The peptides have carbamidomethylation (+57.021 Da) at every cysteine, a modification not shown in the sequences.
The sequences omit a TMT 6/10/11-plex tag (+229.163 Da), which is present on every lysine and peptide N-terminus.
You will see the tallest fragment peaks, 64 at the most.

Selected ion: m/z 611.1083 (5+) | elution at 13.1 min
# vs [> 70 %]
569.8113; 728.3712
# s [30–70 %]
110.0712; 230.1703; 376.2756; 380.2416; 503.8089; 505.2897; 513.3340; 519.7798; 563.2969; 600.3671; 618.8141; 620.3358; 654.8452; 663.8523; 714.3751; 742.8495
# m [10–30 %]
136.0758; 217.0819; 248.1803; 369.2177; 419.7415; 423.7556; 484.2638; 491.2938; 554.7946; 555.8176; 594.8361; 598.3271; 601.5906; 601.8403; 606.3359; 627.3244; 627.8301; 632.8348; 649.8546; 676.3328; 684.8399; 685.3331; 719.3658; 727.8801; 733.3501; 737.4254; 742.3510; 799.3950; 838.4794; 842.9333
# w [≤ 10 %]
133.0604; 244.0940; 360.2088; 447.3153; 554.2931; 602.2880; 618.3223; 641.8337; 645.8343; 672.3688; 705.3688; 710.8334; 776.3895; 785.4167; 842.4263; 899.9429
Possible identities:
#1 GKDSYETSQ[Deamidated]LDDQSAETHSHK (0.90)
Modifications: deamidation on Q9 | Error: +0.5 ppm | Matched intensity: 75% | Source protein: Osteopontin (SPP1, P10451) | Location: 221-241 | Measured neutral mass: 3050.505 Da
Ions assigned: 569.8113: b6 2+; 728.3712: b9 2+; 505.2897: b5 2+; 600.3671: y3; 563.2969: y8 2+; 620.3358: b7 2+; 654.8452: b8-H2O 2+; 376.2756: y1; 663.8523: b8 2+; 513.3340: y2; 618.8141: y9-NH3 2+; 380.2416: b3 2+; 110.0712: imm H; 742.8495: y11 2+ 13C; 230.1703: tag ion; 519.7798: y7 2+; 737.4254: y4; 742.3510: y11 2+; 419.7415: y5 2+; 423.7556: b4 2+; 719.3658: b9-H2O 2+; 684.8399: y10 2+; 369.2177: y4 2+; 838.4794: y5; 136.0758: imm Y; 842.9333: b11 2+ 13C; 627.8301: y9 2+ 13C; 484.2638: y6 2+; 733.3501: y11-H2O 2+; 676.3328: y10-NH3 2+; 554.7946: y8-H2O 2+ 13C; 627.3244: y9 2+; 217.0819: int SQ[Deamidated]; 244.0940: int DQ; 842.4263: b11 2+; 554.2931: y8-H2O 2+; 899.9429: b12 2+; 618.3223: y9-H2O 2+; 360.2088: y4-H2O 2+

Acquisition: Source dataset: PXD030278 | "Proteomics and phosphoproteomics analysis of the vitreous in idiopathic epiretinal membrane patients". The sample is from Homo sapiens. The sample: material: vitreous humor. Digestion was done with trypsin. Setup: Orbitrap Exploris 480, HCD.